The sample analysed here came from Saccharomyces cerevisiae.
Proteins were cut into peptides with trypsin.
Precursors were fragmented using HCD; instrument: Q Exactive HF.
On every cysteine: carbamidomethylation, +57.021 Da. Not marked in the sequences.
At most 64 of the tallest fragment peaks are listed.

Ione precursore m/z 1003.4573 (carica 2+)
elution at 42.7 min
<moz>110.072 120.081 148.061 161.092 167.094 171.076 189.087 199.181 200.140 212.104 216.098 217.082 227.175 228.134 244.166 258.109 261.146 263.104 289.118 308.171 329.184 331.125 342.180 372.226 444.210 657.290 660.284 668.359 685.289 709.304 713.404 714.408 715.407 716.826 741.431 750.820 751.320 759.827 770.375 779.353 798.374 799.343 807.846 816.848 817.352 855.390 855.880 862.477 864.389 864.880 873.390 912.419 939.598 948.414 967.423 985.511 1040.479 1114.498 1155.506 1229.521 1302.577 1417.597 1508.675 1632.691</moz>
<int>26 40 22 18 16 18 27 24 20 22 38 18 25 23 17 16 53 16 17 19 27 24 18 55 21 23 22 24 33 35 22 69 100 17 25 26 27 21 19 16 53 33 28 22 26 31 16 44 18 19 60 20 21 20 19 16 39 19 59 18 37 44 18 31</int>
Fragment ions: y(1) +E at 148.061, y(2) +L at 261.146, b(2) +ST at 189.087, b(7) at 685.289, b(8) +L at 798.374, b(9) +G at 855.390, b(10) +G at 912.419, b(11) +Q at 1040.479, b(12) +D at 1155.506, b(13) +F at 1302.577, b(14) +D at 1417.597, b(14)++ at 709.304, b(15)++ +T at 759.827, b(16) +N at 1632.691, b(16)++ at 816.848, b(17)++ +L at 873.390, b(2)-H2O at 171.076, b(3)-H2O at 258.109, b(15)-H2O++ at 750.820, b(15)-NH3++ at 751.320, b(16)-H2O++ at 807.846, b(17)-H2O++ at 864.389, b(17)-NH3++ at 864.880, a(2) at 161.092, a(8) at 770.375, internal LL-CO at 199.181, internal NL-CO at 200.140, internal NT at 216.098, internal DT at 217.082, internal LL at 227.175, internal NL at 228.134, internal DF at 263.104, internal HLG at 308.171, internal TNL at 329.184, internal DTN at 331.125, internal DTNL at 444.210, imm H at 110.072, imm F at 120.081, b(16)++ iso1 at 817.352
Hits:
1. STSGNTHLGGQDFDTNLLE (99%)
Elemental formula: C83H128N24O34
Monoisotopic mass: 2004.9025 Da
Precursor error: -1.2 ppm
Matched intensity: 62%
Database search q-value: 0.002
Precursor neutral mass: 2004.900 Da